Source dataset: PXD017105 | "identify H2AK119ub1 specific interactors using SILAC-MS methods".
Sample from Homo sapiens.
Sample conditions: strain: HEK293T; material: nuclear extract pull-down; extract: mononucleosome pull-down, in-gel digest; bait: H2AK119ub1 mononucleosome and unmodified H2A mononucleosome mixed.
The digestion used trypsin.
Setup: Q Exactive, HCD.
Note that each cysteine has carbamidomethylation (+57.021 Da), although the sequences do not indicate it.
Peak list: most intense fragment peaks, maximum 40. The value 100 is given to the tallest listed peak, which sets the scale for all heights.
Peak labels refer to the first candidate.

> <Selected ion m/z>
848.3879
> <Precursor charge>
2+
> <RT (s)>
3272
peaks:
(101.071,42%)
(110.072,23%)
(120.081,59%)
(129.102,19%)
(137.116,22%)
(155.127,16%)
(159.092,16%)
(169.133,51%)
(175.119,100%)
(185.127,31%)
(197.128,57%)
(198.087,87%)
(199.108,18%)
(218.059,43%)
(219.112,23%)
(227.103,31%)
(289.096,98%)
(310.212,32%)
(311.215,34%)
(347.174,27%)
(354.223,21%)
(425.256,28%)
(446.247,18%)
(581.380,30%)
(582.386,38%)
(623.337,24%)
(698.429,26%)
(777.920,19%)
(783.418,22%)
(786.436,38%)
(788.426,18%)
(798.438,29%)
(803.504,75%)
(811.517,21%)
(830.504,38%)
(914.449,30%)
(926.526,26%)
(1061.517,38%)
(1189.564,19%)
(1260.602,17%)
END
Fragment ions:
- 101.07: imm(Q)
- 120.08: imm(F)
- 137.12: y1-H2O
- 155.13: y1
- 218.06: b2
- 289.10: b3
- 354.22: y3
- 425.26: y4
- 783.42: y7
- 914.45: y8
- 1061.52: y9
- 1189.56: y10
- 1260.60: y11
ID: GCAFAQFMTQEAAQK[Label:13C(6)15N(2)] (confidence 0.99)
Chemical formula: C66[13C]6H110N18[15N]2O23S2
Monoisotopic mass: 1694.7636 Da
Matched intensity: 32%
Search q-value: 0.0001
Species: Homo sapiens
Order not shown by the fragments: G1-C2, T9-E11, A13-Q14